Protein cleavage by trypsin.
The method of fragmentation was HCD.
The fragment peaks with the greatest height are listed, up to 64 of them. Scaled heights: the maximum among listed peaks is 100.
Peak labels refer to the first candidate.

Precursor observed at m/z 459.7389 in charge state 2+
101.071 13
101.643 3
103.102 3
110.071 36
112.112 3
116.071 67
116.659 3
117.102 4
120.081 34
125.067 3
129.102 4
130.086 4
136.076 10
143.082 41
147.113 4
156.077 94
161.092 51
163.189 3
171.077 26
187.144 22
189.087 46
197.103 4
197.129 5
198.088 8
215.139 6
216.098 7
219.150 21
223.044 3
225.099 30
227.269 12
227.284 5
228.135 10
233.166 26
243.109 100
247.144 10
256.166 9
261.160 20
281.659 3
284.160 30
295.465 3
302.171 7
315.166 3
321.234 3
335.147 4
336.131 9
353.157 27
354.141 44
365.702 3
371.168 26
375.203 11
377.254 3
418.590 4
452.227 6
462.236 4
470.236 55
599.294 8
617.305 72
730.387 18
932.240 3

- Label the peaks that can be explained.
  156.08 y1, 243.11 y2, 371.17 y3, 470.24 y4, 617.31 y5, 730.39 y6, 365.70 y6^2+, 189.09 b2, 302.17 b3, 225.10 y2-H2O, 353.16 y3-H2O, 354.14 y3-NH3, 452.23 y4-H2O, 599.29 y5-H2O, 171.08 b2-H2O, 284.16 b3-H2O, 161.09 a2, 187.14 int(TI-CO), 197.13 int(TI-H2O), 198.09 int(QS-H2O), 215.14 int(TI), 216.10 int(QS), 219.15 int(FV-CO), 228.14 int(VQ), 233.17 int(IF-CO), 247.14 int(FV), 261.16 int(IF), 315.17 int(VQS), 375.20 int(FVQ), 462.24 int(FVQS), 101.07 Q immonium, 110.07 H immonium, 120.08 F immonium

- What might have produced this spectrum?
  STIFVQSH [0.99]

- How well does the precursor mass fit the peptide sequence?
  m/z calculated: 459.7376. Resulting error: +2.8 ppm.